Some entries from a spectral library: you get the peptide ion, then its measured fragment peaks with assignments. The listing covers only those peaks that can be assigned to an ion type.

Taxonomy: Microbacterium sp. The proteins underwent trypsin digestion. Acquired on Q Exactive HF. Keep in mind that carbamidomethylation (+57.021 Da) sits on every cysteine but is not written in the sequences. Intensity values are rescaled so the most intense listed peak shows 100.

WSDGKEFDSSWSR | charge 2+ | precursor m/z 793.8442
1313.594 | 12.55 = y11
1198.541 | 16.61 = y10
1013.437 | 100.00 = y8
884.393 | 66.80 = y7
737.319 | 21.02 = y6
622.297 | 61.43 = y5
262.150 | 11.83 = y2
186.124 | 34.16 = internal-GK
175.119 | 17.83 = y1
159.092 | 96.88 = W immonium
Estimated probability: 0.99

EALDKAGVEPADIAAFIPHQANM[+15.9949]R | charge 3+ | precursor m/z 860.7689
1271.641 | 5.24 = y11
1207.635 | 5.70 = y11-CH4SO
1200.596 | 10.74 = y10
1196.584 | 20.07 = b12
1178.572 | 4.06 = b12-H2O
1136.594 | 5.85 = y10-CH4SO
1129.546 | 13.02 = y9
1065.565 | 11.52 = y9-CH4SO
982.480 | 15.00 = y8
918.491 | 5.98 = y8-CH4SO
913.462 | 17.25 = b9
895.447 | 11.74 = b9-H2O
869.405 | 100.00 = y7
805.407 | 80.37 = y7-CH4SO
784.421 | 6.01 = b8
772.356 | 10.62 = y6
635.294 | 6.45 = y5
628.330 | 10.96 = b6
610.316 | 5.12 = b6-H2O
571.296 | 4.07 = y5-CH4SO
539.283 | 3.99 = b5-H2O
507.232 | 4.11 = y4
468.248 | 5.27 = internal-PADIA
429.200 | 4.35 = b4
371.193 | 3.59 = internal-ADIA
314.170 | 3.62 = b3
284.123 | 40.06 = internal-PAD
244.130 | 6.56 = internal-DK
235.119 | 15.16 = internal-PH
229.118 | 4.55 = internal-LD
201.123 | 4.49 = internal-LD-CO
201.087 | 21.11 = b2
Estimated probability: 0.99

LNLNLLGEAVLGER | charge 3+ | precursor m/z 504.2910
830.441 | 34.62 = y8
681.441 | 8.09 = b6
644.382 | 37.05 = y6
573.338 | 40.53 = y5
568.349 | 11.91 = b5
474.268 | 100.00 = y4
455.263 | 11.78 = b4
361.184 | 88.98 = y3
341.218 | 7.66 = b3
228.135 | 56.33 = b2
200.140 | 8.12 = a2
187.072 | 27.81 = internal-GE
175.119 | 73.73 = y1
159.077 | 7.72 = internal-GE-CO
Estimated probability: 0.99

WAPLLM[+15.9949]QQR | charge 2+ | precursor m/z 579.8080
972.531 | 12.51 = y8
908.531 | 13.81 = y8-CH4SO
901.492 | 88.35 = y7
837.494 | 100.00 = y7-CH4SO
804.436 | 38.19 = y6
740.442 | 23.08 = y6-CH4SO
691.354 | 79.51 = y5
627.357 | 51.76 = y5-CH4SO
514.274 | 19.64 = y4-CH4SO
451.251 | 16.97 = y7 2+
431.238 | 15.58 = y3
324.229 | 11.84 = internal-PLL
303.179 | 6.68 = y2
258.125 | 37.09 = b2
230.128 | 82.42 = a2
175.119 | 33.87 = y1
159.091 | 41.04 = W immonium
101.072 | 5.78 = Q immonium
86.097 | 32.67 = L/I immonium
84.045 | 6.32 = Q-NH3 immonium
Estimated probability: 0.99